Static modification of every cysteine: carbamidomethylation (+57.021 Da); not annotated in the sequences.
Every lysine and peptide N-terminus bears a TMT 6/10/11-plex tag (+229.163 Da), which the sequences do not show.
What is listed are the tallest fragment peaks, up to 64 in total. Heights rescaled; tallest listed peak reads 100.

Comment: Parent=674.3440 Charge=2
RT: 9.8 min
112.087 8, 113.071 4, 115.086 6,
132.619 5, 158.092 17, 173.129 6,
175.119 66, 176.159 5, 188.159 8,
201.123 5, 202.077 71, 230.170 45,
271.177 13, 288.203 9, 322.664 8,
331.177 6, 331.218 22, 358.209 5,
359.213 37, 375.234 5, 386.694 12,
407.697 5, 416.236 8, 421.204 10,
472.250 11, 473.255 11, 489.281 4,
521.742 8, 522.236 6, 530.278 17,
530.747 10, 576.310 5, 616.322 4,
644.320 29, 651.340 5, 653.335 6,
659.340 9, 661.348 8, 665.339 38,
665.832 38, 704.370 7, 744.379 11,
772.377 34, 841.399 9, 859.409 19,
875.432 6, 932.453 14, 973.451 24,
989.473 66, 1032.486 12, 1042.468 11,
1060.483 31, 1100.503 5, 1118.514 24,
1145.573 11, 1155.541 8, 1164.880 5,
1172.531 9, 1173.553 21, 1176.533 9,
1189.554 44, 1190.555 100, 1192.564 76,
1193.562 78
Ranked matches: {"EGGGNQSNSLR": "99%"}
Elemental formula: C50[13C]4H91N18[15N]O21; Monoisotopic mass: 1346.6741 Da; Bond coverage: 10 of 10; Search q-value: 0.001; Neutral mass: 1346.673 Da
Peak assignments:
m/z 175.119: y1
m/z 288.203: y2
m/z 375.234: y3
m/z 489.281: y4
m/z 576.310: y5
m/z 704.370: y6
m/z 875.432: y8
m/z 932.453: y9
m/z 989.473: y10
m/z 359.213: b1
m/z 416.236: b2
m/z 473.255: b3
m/z 530.278: b4
m/z 644.320: b5
m/z 772.377: b6
m/z 859.409: b7
m/z 973.451: b8
m/z 1060.483: b9
m/z 158.092: y1-17
m/z 271.177: y2-17
m/z 358.209: y3-17
m/z 472.250: y4-17
m/z 841.399: b7-18
m/z 1042.468: b9-18
m/z 331.218: a1
m/z 616.322: a5
m/z 744.379: a6
m/z 1032.486: a9
m/z 665.339: precursor-18^2
m/z 665.832: precursor-17^2
m/z 173.129: int. SL-28
m/z 201.123: int. SL
m/z 112.087: immonium R-17
m/z 230.170: tag ion

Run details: The biological material was derived from Chryseobacterium sp. P567. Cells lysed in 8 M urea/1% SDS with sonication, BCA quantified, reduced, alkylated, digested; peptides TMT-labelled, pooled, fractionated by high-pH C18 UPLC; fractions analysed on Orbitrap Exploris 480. Experimental condition: strain: WX1; material: cells; time: 24 h; medium: doxycycline degradation medium. Digestion enzyme: trypsin. The instrument was Orbitrap Exploris 480, and the fragmentation method was HCD.